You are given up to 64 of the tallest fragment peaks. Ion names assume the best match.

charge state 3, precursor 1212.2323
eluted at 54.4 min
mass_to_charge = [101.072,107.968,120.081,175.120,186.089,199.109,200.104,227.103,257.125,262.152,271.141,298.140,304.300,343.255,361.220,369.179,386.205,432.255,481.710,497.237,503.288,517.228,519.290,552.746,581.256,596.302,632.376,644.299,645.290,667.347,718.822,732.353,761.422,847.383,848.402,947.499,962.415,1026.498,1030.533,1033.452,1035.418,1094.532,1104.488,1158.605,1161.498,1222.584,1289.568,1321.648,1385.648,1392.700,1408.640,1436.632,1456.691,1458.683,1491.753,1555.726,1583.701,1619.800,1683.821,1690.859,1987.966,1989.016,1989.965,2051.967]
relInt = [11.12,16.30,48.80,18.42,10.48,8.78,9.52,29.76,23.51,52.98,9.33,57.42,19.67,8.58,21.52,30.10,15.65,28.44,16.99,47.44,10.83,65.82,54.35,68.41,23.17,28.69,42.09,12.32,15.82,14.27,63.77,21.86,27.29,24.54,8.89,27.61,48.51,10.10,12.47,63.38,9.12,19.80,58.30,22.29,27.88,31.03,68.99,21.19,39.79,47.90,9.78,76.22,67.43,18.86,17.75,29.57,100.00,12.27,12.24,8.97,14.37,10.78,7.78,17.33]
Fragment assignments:
175.120: y1
262.152: y2
361.220: y3
432.255: y4
519.290: y5
632.376: y6
761.422: y7
947.499: y8
1094.532: y9
1222.584: y10
1385.648: y11
1456.691: y12
1683.821: y14
2051.967: y18
1026.498: y18 2+
343.255: b1
503.288: b2
732.353: b5
847.383: b6
962.415: b7
1033.452: b8
1104.488: b9
1161.498: b10
1289.568: b11
1436.632: b12
1583.701: b13
1030.533: y9-CH4SO
1321.648: y11-CH4SO
1392.700: y12-CH4SO
1491.753: y13-CH4SO
1690.859: y15-CH4SO
1408.640: a12
186.089: int. GQ
199.109: int. PE-CO
200.104: int. AQ
227.103: int. PE
257.125: int. AGQ
271.141: int. AAQ
298.140: int. PEA
369.179: int. PEAA
497.237: int. PEAAQ
596.302: int. PEAAQV
101.072: immonium Q
120.081: immonium F
Sequences that fit:
- (tmt)-LC(cam)GGDDDAAGQFFPEAAQVAYQM(ox)WELSAVSR (almost certain, 99%)
Mods: a TMT 6/10/11-plex tag on the N-terminus, carbamidomethylation on C2 and oxidation on M23
Theoretical neutral mass: 3633.6707 Da
Measured neutral mass: 3633.675 Da
Residues whose order the peaks leave open: G3-D5, P14-A17, Q18-V19

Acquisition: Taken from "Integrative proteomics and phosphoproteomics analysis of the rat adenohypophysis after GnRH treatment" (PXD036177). The origin of the sample is Rattus norvegicus. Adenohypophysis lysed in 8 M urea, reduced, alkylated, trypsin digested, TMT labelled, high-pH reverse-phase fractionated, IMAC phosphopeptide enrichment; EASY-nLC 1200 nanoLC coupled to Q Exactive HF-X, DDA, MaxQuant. The enzyme used for digestion was trypsin. The data were collected using HCD fragmentation.